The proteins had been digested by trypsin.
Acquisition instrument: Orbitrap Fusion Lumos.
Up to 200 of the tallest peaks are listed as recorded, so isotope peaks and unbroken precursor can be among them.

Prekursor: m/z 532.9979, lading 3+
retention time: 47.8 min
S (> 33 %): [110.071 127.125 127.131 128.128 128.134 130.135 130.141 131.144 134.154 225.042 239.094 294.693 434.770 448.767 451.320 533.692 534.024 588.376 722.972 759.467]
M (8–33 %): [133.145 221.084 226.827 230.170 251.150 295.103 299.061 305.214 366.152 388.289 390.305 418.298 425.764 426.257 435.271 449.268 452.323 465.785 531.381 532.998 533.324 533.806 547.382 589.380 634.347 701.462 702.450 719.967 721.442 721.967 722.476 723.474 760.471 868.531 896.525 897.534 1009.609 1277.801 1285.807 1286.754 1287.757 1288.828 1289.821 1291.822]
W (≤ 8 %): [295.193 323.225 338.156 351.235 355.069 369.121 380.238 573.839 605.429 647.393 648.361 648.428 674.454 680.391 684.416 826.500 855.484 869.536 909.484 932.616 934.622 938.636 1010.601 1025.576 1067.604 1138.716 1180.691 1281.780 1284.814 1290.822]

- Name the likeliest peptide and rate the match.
  (tmtpro)-IIGNGHLHK(tmtpro)
Estimated confidence: 0.99
Other contenders: n/a

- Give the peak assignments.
  110.071 → imm H
127.125 → reporter ion
127.131 → reporter ion
128.128 → reporter ion
128.134 → reporter ion
130.135 → reporter ion
130.141 → reporter ion
131.144 → reporter ion
133.145 → reporter ion
134.154 → reporter ion
251.150 → int HL
294.693 → y2++
295.193 → y2++ M+1
305.214 → cleaved tag
351.235 → y3++
366.152 → int GNGH
390.305 → a1
418.298 → b1
448.767 → b6++
449.268 → b6++ M+1
451.320 → y1
452.323 → y1 M+1
531.381 → b2
532.998 → precursor+++
573.839 → b8++
588.376 → y2
589.380 → y2 M+1
674.454 → a4
701.462 → y3
702.450 → b4
759.467 → b5
760.471 → b5 M+1
868.531 → a6
869.536 → a6 M+1
896.525 → b6
897.534 → b6 M+1
1009.609 → b7

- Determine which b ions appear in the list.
  b1, b2, b4, b5, b6, b7 and b8.

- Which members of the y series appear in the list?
  y1, y2 and y3.

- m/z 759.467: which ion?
  m/z 759.467 is labelled b5, which refers to the first 5 residues (IIGNG), charge 1+.